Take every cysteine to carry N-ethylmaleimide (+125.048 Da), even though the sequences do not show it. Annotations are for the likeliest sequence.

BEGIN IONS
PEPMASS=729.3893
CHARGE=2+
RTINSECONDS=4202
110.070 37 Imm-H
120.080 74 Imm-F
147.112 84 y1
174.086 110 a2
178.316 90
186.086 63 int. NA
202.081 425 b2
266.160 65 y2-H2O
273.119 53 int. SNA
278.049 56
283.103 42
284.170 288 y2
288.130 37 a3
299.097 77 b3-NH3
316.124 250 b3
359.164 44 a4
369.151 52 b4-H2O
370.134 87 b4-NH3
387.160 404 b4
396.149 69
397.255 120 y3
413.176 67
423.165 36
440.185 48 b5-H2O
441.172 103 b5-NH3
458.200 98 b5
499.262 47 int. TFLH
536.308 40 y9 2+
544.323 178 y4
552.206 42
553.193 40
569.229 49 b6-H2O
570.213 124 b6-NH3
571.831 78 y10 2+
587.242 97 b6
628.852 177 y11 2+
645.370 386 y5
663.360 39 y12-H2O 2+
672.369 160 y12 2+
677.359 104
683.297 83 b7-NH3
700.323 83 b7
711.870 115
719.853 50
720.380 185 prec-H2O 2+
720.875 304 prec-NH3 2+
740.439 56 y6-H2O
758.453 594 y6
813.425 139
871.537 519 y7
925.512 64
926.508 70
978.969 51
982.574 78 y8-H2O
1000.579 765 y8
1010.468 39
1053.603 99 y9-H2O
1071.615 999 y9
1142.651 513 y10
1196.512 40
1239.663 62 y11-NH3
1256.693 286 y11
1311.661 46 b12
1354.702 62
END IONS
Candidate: NSNAAEILTFLHK (almost certain, 99%)
Chemical formula: C65H104N18O20
Theoretical neutral mass: 1456.7674 Da
Mass error: -2.3 ppm
Share of listed intensity explained: 88%
Bond coverage: 12 of 12
Order not shown by the fragments: none

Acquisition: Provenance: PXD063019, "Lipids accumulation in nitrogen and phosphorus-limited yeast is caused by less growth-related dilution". Organisms in this study: Yarrowia lipolytica and Rhodotorula toruloides. Sample details: strain: IFO0880; material: cells; method: label-free data-dependent acquisition, Orbitrap Fusion Lumos. The proteins had been digested by trypsin. For these spectra the fragmentation method was HCD.